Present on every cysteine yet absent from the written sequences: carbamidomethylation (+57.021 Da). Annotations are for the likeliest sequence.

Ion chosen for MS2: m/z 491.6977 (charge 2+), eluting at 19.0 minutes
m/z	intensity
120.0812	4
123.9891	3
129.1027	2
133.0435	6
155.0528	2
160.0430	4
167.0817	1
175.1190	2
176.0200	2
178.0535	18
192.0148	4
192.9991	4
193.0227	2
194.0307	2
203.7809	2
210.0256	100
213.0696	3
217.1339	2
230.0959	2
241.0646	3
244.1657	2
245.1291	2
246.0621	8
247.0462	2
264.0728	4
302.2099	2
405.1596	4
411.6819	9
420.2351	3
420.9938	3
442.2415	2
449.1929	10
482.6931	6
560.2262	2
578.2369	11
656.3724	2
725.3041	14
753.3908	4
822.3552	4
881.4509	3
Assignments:
m/z 725.3041: y6
m/z 578.2369: y5
m/z 449.1929: y4
m/z 411.6819: y7²⁺
m/z 482.6931: prec-H2O²⁺
m/z 133.0435: a1
m/z 120.0812: imm. F
m/z 405.1596: b3
m/z 822.3552: y7
m/z 175.1190: y1
m/z 230.0959: a2
m/z 560.2262: y5-H2O
Peptide call: CPFEGCGR 0.99
Modified residues: only the fixed ones
Molecular formula: C39H59N13O13S2
Monoisotopic mass: 981.3797 Da
Precursor error: +1.2 ppm
Intensity explained: 28%
Bond coverage: 5 of 7
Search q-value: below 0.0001
Neutral mass: 981.381 Da

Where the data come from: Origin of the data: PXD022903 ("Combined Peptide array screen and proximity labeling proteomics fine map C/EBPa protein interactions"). The material is from Homo sapiens. Conditions of this sample: strain: NB4; material: cells; extract: neutravidin pulldown of biotinylated proteins; method: BioID, label-free DDA, Q Exactive HF-X. Proteolysis was carried out with trypsin. The data were collected using HCD fragmentation.